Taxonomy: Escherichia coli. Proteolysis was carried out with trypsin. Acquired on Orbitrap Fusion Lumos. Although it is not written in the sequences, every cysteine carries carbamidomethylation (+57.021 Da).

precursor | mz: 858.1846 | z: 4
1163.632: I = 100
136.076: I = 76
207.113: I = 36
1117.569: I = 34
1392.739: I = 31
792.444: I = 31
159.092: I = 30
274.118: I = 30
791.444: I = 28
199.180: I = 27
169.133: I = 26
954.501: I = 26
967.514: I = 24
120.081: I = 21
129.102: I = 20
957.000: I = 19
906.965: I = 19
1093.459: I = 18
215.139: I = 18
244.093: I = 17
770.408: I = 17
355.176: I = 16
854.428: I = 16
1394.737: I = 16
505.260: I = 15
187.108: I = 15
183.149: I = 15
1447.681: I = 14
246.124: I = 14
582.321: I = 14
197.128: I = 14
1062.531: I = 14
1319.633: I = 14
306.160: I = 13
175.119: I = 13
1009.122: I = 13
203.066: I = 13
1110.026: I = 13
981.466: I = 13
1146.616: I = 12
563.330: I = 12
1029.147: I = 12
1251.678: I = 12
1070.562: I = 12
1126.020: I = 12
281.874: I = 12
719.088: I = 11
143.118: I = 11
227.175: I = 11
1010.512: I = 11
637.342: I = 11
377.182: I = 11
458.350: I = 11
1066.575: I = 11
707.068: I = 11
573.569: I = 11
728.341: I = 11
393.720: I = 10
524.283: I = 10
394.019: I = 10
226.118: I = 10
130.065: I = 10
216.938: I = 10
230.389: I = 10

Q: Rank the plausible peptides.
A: LIAQHVEYYSDQAVSWFTQPVLTTFDKDK
ID confidence: high

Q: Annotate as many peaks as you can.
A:
505.260	y4
854.428	y7
967.514	y8
1066.575	y9
1163.632	y10
582.321	y10++
1392.739	y12
770.408	y13++
906.965	y15++
227.175	b2
563.330	b5
791.444	b7
954.501	b8
1117.569	b9
1319.633	b11
1447.681	b12
129.102	y1-H2O
187.108	y3-NH3++
1146.616	y10-NH3
637.342	y11-H2O++
199.180	a2
169.133	int PV-CO
197.128	int PV
203.066	int SD
215.139	int LT
226.118	int QP
244.093	int DQ
246.124	int SW-CO
274.118	int SW
377.182	int FTQ
120.081	imm F
136.076	imm Y
159.092	imm W